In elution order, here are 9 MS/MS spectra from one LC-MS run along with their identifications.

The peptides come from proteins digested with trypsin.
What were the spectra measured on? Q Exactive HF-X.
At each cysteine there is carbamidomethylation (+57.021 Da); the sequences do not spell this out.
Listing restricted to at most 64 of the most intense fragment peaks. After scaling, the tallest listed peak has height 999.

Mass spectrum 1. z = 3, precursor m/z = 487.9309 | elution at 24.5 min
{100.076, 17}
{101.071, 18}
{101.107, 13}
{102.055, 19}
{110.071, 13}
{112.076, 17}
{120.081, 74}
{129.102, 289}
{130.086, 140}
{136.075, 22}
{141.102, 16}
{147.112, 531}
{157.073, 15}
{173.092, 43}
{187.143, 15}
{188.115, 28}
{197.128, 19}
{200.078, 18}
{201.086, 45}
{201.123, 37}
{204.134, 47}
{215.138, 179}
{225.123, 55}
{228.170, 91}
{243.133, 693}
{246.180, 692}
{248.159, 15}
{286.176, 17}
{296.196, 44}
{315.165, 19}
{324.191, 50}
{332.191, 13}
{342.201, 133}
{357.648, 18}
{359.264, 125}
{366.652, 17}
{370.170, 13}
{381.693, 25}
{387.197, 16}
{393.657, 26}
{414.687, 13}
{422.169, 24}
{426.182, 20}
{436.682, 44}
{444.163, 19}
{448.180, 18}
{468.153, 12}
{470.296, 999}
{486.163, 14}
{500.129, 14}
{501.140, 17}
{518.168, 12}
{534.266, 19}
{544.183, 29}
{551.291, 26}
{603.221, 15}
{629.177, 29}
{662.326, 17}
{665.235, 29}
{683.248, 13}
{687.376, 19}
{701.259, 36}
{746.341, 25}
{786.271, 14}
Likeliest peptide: KGSNFQLNQLQGK
ID confidence: 0.99
Other contenders: none
Annotation:
- 101.071: immonium Q
- 101.107: a1+
- 120.081: immonium F
- 129.102: y1-H2O+
- 130.086: y1-NH3+
- 147.112: y1+
- 204.134: y2+
- 315.165: y3-NH3+
- 332.191: y3+
- 370.170: b4-NH3+
- 387.197: b4+
- 534.266: b5+
- 662.326: b6+
- 687.376: y6+

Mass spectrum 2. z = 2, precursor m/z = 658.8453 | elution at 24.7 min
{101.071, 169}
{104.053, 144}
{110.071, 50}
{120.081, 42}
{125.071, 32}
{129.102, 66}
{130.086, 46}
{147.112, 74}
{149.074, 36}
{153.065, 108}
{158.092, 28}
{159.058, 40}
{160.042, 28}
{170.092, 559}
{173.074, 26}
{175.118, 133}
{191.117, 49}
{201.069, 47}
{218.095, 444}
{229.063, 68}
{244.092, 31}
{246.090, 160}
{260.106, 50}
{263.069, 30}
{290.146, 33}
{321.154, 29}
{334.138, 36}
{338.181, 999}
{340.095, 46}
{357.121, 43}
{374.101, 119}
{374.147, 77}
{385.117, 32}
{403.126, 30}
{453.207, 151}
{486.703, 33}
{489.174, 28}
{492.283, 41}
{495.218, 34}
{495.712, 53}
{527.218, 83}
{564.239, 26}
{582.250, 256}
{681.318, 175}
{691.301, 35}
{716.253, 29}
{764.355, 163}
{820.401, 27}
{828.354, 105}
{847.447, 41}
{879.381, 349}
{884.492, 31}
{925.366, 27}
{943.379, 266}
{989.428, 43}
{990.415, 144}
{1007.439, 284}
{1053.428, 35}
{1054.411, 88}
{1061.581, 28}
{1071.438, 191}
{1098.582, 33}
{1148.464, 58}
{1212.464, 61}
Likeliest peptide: AFDVGRPQEGLK
ID confidence: 0.90
Other contenders: none
Annotation:
- 101.071: immonium Q
- 120.081: immonium F
- 129.102: y1-H2O+
- 130.086: y1-NH3+
- 147.112: y1+
- 191.117: a2+
- 334.138: b3+
- 492.283: y9++
- 884.492: y8+
- 1098.582: y10+
Looks chimeric with: NMQDM[+15.9949]VEDYR, 2+, precursor 658.76. Ions: y1+ 175.118, b2+ 246.090, y2+ 338.181, b3+ 374.147, y3+ 453.207, b4+ 489.174, y4+ 582.250, y5+ 681.318, y6+ 828.354, y7+ 943.379, y8+ 1071.438

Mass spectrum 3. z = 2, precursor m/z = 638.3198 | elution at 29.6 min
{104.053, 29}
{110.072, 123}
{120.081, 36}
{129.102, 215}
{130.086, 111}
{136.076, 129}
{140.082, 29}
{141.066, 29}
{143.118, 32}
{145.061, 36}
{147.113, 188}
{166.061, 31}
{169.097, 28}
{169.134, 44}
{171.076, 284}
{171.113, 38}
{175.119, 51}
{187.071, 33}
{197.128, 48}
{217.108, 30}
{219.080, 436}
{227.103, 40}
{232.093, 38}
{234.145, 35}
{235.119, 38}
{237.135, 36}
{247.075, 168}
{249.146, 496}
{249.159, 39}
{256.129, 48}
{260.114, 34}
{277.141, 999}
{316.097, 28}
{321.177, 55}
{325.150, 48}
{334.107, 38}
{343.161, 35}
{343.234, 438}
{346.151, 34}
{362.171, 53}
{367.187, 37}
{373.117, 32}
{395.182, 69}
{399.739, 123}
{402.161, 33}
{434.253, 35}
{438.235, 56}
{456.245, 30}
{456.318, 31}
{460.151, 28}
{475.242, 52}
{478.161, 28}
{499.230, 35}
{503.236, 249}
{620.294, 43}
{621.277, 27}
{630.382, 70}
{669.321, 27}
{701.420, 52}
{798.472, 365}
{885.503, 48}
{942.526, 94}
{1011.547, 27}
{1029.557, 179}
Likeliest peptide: DMSGSPASSIPVK
ID confidence: 0.99
Other contenders: none
Annotation:
- 104.053: immonium M
- 129.102: y1-H2O+
- 130.086: y1-NH3+
- 147.113: y1+
- 219.080: a2+
- 232.093: internal-SGS
- 247.075: b2+
- 256.129: internal-SPA
- 316.097: b3-H2O+
- 334.107: b3+
- 343.161: internal-SPAS
- 343.234: y3+
- 373.117: b4-H2O+
- 399.739: y8++
- 434.253: y9-H2O++
- 456.245: internal-PASSI
- 456.318: y4+
- 460.151: b5-H2O+
- 478.161: b5+
- 630.382: y6+
- 701.420: y7+
- 798.472: y8+
- 885.503: y9+
- 942.526: y10+
- 1011.547: y11-H2O+
- 1029.557: y11+

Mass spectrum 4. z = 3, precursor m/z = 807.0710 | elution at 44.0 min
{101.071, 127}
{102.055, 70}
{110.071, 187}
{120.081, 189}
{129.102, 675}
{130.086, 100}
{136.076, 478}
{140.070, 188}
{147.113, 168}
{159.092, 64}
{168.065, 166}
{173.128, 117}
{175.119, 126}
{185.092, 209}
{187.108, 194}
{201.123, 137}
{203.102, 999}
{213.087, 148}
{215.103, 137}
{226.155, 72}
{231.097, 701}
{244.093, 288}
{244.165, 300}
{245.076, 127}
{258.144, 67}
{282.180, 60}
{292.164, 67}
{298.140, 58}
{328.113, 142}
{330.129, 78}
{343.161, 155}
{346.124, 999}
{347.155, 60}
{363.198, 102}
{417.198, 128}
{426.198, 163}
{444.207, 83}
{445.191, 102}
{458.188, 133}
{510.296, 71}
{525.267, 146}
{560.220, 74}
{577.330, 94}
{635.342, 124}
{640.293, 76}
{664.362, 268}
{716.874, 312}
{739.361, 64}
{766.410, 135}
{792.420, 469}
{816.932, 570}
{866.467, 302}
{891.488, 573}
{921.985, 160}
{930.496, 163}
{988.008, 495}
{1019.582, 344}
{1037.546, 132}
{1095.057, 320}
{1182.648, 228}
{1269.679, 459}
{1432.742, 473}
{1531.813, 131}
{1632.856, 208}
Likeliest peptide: TEDVDQVTVYSYKVQSTITSR
ID confidence: 0.99
Other contenders: none
Annotation:
- 101.071: immonium Q
- 102.055: immonium E
- 136.076: immonium Y
- 173.128: internal-VT-CO
- 175.119: y1+
- 187.108: internal-DV-CO
- 201.123: internal-VT
- 203.102: a2+
- 213.087: b2-H2O+
- 215.103: internal-DV
- 231.097: b2+
- 244.093: internal-DQ
- 245.076: internal-ED
- 292.164: internal-YK
- 328.113: b3-H2O+
- 330.129: internal-DVD
- 343.161: internal-VDQ
- 346.124: b3+
- 363.198: y3+
- 417.198: a4+
- 444.207: internal-DQVT
- 445.191: b4+
- 458.188: internal-DVDQ
- 510.296: y9++
- 560.220: b5+
- 577.330: y5+
- 635.342: y11++
- 664.362: y6+
- 716.874: y12++
- 766.410: y13++
- 792.420: y7+
- 816.932: y14++
- 866.467: y15++
- 891.488: y8+
- 921.985: y16-NH3++
- 930.496: y16++
- 988.008: y17++
- 1019.582: y9+
- 1037.546: y18++
- 1095.057: y19++
- 1182.648: y10+
- 1269.679: y11+
- 1432.742: y12+
- 1531.813: y13+
- 1632.856: y14+

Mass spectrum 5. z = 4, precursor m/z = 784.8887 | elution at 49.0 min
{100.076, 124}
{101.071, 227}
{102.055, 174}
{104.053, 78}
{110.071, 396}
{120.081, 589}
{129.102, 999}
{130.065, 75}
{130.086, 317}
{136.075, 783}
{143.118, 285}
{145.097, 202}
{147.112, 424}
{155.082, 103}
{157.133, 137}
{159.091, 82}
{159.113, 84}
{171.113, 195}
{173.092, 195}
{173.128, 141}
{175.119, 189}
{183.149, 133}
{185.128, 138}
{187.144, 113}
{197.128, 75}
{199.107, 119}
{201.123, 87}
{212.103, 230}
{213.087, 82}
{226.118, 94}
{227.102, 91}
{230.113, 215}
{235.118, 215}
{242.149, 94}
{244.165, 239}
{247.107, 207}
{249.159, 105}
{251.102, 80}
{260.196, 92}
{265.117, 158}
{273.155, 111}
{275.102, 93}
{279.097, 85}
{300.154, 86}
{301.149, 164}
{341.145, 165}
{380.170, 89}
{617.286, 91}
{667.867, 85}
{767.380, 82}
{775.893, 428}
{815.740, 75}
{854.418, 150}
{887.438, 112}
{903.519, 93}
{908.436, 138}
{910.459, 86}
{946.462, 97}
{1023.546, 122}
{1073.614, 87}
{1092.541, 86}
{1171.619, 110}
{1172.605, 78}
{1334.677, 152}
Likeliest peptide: ATGALYDYVNKYHQEYM[+15.9949]GLDLKDATLK
ID confidence: 0.90
Other contenders: none
Annotation:
- 101.071: immonium Q
- 102.055: immonium E
- 104.053: immonium M
- 110.071: immonium H
- 129.102: y1-H2O+
- 130.086: y1-NH3+
- 136.075: immonium Y
- 145.097: a2+
- 147.112: y1+
- 155.082: b2-H2O+
- 173.092: b2+
- 212.103: b3-H2O+
- 230.113: b3+
- 242.149: internal-GAL
- 260.196: y2+
- 273.155: a4+
- 301.149: b4+
- 815.740: y20+++
- 903.519: y8+
- 908.436: y22+++
- 1073.614: y10+

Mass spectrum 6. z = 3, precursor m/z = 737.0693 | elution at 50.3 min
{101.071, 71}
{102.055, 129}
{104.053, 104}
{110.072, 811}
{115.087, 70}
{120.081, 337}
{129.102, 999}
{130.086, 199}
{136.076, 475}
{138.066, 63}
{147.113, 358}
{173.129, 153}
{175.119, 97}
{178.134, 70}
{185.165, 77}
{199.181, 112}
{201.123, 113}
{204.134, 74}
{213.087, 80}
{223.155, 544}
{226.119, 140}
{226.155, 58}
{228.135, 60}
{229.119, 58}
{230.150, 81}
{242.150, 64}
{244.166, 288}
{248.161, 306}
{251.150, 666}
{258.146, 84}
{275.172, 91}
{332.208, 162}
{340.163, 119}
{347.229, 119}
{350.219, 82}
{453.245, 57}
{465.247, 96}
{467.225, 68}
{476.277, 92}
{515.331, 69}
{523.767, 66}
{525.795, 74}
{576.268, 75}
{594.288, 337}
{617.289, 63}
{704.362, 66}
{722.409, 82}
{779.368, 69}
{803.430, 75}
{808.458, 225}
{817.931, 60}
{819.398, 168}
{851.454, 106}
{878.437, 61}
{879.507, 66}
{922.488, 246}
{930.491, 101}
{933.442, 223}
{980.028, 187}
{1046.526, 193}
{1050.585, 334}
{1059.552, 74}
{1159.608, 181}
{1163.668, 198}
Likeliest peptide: VPHFEILLTLLNDSTNQVR
ID confidence: 0.90
Other contenders: none
Annotation:
- 101.071: immonium Q
- 102.055: immonium E
- 110.072: immonium H
- 120.081: immonium F
- 175.119: y1+
- 467.225: y8++
- 523.767: y9++
- 525.795: b9++
- 704.362: y6+
- 819.398: y7+
- 933.442: y8+
- 1046.526: y9+
- 1050.585: b9+
- 1159.608: y10+
- 1163.668: b10+

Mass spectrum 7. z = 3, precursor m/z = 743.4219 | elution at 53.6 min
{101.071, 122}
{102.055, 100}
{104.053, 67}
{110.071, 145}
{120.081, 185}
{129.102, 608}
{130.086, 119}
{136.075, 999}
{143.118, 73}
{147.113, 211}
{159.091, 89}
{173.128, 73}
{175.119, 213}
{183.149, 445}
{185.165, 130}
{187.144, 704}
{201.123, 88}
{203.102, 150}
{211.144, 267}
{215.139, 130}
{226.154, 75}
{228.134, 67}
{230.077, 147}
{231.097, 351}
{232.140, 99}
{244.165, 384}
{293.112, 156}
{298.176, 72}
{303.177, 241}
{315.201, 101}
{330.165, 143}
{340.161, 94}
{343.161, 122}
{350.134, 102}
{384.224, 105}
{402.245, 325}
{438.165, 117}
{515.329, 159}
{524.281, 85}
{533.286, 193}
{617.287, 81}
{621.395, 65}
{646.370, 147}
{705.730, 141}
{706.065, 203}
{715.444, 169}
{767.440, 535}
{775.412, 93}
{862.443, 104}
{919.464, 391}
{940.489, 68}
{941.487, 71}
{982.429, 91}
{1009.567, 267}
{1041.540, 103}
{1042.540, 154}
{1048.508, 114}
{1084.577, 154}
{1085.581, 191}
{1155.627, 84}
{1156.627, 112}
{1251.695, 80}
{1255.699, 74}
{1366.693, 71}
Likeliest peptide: LPPLSLLKLDNQEPGGQIAPK
ID confidence: 0.90
Other contenders: none
Annotation:
- 101.071: immonium Q
- 102.055: immonium E
- 129.102: y1-H2O+
- 130.086: y1-NH3+
- 147.113: y1+
- 183.149: a2+
- 211.144: b2+
- 226.154: y2-H2O+
- 244.165: y2+
- 298.176: y3-NH3+
- 315.201: y3+
- 340.161: internal-PGGQ
- 343.161: internal-LDN
- 384.224: y8++
- 524.281: internal-PGGQIA
- 621.395: b6+
- 705.730: y20+++
- 706.065: y20+++ isotope
- 767.440: y8+
- 1009.567: y19++
- 1366.693: y13+

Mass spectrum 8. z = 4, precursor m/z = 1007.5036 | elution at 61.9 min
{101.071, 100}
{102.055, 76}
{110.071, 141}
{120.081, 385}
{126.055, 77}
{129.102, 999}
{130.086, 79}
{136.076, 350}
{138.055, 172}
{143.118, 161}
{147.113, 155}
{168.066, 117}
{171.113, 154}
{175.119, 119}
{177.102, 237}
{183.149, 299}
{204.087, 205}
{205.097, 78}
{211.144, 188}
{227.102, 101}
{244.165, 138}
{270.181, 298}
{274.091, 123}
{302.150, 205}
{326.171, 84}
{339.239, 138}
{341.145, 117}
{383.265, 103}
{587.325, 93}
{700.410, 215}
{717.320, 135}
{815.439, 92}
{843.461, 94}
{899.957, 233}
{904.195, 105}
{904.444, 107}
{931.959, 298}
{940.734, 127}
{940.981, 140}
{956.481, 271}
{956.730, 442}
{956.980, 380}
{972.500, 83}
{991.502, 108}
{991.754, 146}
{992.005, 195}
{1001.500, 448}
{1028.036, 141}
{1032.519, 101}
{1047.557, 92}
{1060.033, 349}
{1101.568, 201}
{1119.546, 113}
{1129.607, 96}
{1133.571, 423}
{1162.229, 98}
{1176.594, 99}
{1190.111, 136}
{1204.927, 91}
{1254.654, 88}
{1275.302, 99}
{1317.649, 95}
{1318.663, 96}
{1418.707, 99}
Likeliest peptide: GFPIKEDFLEQSEQLFGAKPM[+15.9949]SLTGMKGEDLANINR
ID confidence: 0.95
Other contenders: none
Annotation:
- 101.071: immonium Q
- 102.055: immonium E
- 120.081: immonium F
- 175.119: y1+
- 177.102: a2+
- 205.097: b2+
- 302.150: b3+
- 339.239: internal-PIK
- 587.325: y5+
- 700.410: y6+
- 815.439: y7+
- 899.957: y17-CH4SO++
- 931.959: y17++
- 956.481: y34++++
- 956.730: y34++++ isotope
- 956.980: y34++++ 2nd isotope
- 991.502: p-CH4SO++++
- 991.754: p-CH4SO++++ isotope
- 992.005: p-CH4SO++++ 2nd isotope
- 1001.500: y9+
- 1028.036: y20-CH4SO++
- 1047.557: b9+
- 1060.033: y20++
- 1101.568: y21-CH4SO++
- 1133.571: y21++
- 1162.229: y31+++
- 1176.594: b10+
- 1190.111: y22++
- 1204.927: y32+++
- 1317.649: y12+
- 1318.663: y24++
- 1418.707: y13+

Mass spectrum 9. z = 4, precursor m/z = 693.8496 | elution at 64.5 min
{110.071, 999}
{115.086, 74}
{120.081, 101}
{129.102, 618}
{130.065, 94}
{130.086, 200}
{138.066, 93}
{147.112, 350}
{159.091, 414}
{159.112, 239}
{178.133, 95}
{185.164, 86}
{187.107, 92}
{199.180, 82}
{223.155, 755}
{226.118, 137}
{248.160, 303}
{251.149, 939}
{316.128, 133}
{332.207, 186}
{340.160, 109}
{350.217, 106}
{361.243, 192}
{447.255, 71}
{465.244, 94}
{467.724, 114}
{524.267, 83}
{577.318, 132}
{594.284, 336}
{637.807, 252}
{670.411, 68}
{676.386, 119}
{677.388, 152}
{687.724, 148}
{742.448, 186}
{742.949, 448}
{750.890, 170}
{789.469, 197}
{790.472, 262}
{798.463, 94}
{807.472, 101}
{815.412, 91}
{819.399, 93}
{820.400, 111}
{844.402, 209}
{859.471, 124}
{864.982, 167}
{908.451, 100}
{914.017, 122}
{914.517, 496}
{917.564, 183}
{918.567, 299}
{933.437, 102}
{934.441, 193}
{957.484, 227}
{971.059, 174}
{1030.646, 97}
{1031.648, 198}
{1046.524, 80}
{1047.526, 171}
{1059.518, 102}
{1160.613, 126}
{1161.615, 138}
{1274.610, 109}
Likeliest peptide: SVDGKEDLIWELLSQAQEHFGKDK
ID confidence: 0.90
Other contenders: none
Annotation:
- 110.071: immonium H
- 120.081: immonium F
- 129.102: y1-H2O+
- 130.086: y1-NH3+
- 147.112: y1+
- 159.091: immonium W
- 159.112: a2+
- 187.107: b2+
- 447.255: y4+
- 637.807: y11++
- 750.890: y13++
- 815.412: y14++
- 844.402: b8+
- 908.451: y15++
- 957.484: b9+
- 1059.518: y9+
- 1274.610: y11+